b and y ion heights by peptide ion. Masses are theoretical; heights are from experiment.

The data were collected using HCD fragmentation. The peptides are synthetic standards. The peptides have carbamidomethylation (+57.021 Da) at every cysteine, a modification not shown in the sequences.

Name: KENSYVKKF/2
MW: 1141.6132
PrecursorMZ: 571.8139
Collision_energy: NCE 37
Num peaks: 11
166.086 20 y1
258.145 25 b2
294.181 100 y2
422.276 40 y3
459.220 30 b4
489.274 35 b8(2+)
622.283 20 b5
721.352 45 b6
849.446 55 b7
885.483 35 y7
1014.525 45 y8

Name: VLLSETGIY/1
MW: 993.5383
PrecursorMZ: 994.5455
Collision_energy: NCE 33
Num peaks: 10
182.081 9 y1
213.160 100 b2
295.165 9 y2
326.244 30 b3
413.276 19 b4
453.234 12 y4
542.318 13 b5
643.366 8 b6
700.388 36 b7
813.472 7 b8

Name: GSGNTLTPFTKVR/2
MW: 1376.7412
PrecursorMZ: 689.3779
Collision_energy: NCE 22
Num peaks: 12
175.119 5 y1
316.125 4 b4
417.173 6 b5
530.257 6 b6
588.840 5 y10(2+)
617.351 13 y11(2+)
631.305 14 b7
747.451 100 y6
848.499 73 y7
961.583 30 y8
1062.631 12 y9
1203.637 3 b12

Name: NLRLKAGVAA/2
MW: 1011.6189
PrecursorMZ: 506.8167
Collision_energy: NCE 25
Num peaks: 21
161.092 21 y2
228.134 17 b2
260.160 2 y3
313.211 1 b5(2+)
317.182 3 y4
348.729 3 b6(2+)
377.240 4 b7(2+)
384.235 12 b3
388.219 6 y5
393.253 3 y8(2+)
426.774 79 b8(2+)
449.795 3 y9(2+)
462.293 100 b9(2+)
497.319 12 b4
516.314 4 y6
625.414 37 b5
629.398 4 y7
696.452 30 b6
753.473 7 b7
785.499 3 y8
852.541 21 b8

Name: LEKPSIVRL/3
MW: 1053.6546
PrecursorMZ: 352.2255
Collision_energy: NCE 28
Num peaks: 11
243.134 4 b2
288.203 7 y2
342.724 55 y6(2+)
387.271 41 y3
406.771 15 y7(2+)
462.287 13 b8(2+)
471.293 5 y8(2+)
500.355 11 y4
555.314 2 b5
587.388 18 y5
684.440 100 y6

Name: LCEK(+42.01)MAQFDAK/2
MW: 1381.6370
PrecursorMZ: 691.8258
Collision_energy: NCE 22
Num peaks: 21
147.113 17 y1
218.150 25 y2
274.122 67 b2
333.177 20 y3
403.165 20 b3
480.245 31 y4
555.268 16 y9(2+)
573.270 37 b4
608.304 31 y5
635.284 94 y10(2+)
679.341 64 y6
704.311 24 b5
775.348 17 b6
810.381 63 y7
903.406 13 b7
980.487 43 y8
1050.475 10 b8
1109.530 100 y9
1165.502 16 b9
1236.539 10 b10
1269.560 4 y10

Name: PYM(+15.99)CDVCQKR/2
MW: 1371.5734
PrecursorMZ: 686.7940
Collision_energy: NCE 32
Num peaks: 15
175.119 38 y1
261.123 53 b2
303.214 12 y2
408.159 35 b3
431.272 12 y3
556.736 58 y8(2+)
591.303 37 y4
638.268 68 y9(2+)
683.216 15 b5
690.372 47 y5
782.285 5 b6
805.398 33 y6
965.429 100 y7
1112.465 50 y8
1275.528 12 y9

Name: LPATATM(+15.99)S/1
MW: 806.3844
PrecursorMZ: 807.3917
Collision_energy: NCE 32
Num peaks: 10
211.144 50 b2
253.085 55 y2
282.181 35 b3
354.133 72 y3
383.229 56 b4
454.266 100 b5
526.218 32 y5
555.314 33 b6
694.308 72 y7
702.349 21 b7

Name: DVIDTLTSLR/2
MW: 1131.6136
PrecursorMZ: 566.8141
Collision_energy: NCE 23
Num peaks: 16
175.119 3 y1
215.103 80 b2
288.203 3 y2
328.187 24 b3
375.235 15 y3
443.214 10 b4
459.766 45 y8(2+)
476.283 42 y4
509.301 1 y9(2+)
544.261 13 b5
589.367 24 y5
657.345 6 b6
690.414 36 y6
758.393 4 b7
805.441 100 y7
918.525 78 y8

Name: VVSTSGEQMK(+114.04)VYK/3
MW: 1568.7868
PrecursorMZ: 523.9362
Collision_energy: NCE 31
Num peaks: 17
147.113 47 y1
199.144 81 b2
310.176 68 y2
409.245 32 y3
455.744 6 y6(2+)
548.776 17 y8(2+)
592.292 67 y9(2+)
642.816 29 y10(2+)
651.382 57 y4
660.320 10 b7
686.332 100 y11(2+)
735.867 17 y12(2+)
782.423 66 y5
910.482 50 y6
1039.524 22 y7
1096.546 40 y8
1183.578 57 y9

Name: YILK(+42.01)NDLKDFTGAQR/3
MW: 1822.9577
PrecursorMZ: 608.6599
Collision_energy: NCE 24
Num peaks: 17
277.155 16 b2
390.239 2 b3
431.236 6 y4
461.741 2 y8(2+)
518.283 6 y9(2+)
532.284 6 y5
560.344 1 b4
573.314 3 b9(2+)
575.796 1 y10(2+)
632.818 9 y11(2+)
679.352 3 y6
717.870 20 y12(2+)
774.412 100 y13(2+)
789.414 2 b6
794.379 5 y7
830.954 8 y14(2+)
922.474 1 y8

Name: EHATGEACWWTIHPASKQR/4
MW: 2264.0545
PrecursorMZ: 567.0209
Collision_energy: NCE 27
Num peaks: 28
175.119 2 y1
267.109 3 b2
338.146 4 b3
343.701 4 y6(2+)
348.651 6 b7(2+)
408.560 2 y10(3+)
412.230 12 y7(2+)
428.666 3 b8(2+)
439.194 3 b4
468.772 8 y8(2+)
470.586 6 y11(3+)
496.215 3 b5
519.296 44 y9(2+)
521.706 1 b9(2+)
523.930 7 y12(3+)
589.342 1 y5
612.336 100 y10(2+)
625.258 17 b6
686.394 34 y6
696.295 23 b7
705.375 61 y11(2+)
785.391 14 y12(2+)
820.909 3 y13(2+)
823.453 9 y7
856.325 25 b8
936.537 2 y8
1037.585 1 y9
1042.405 7 b9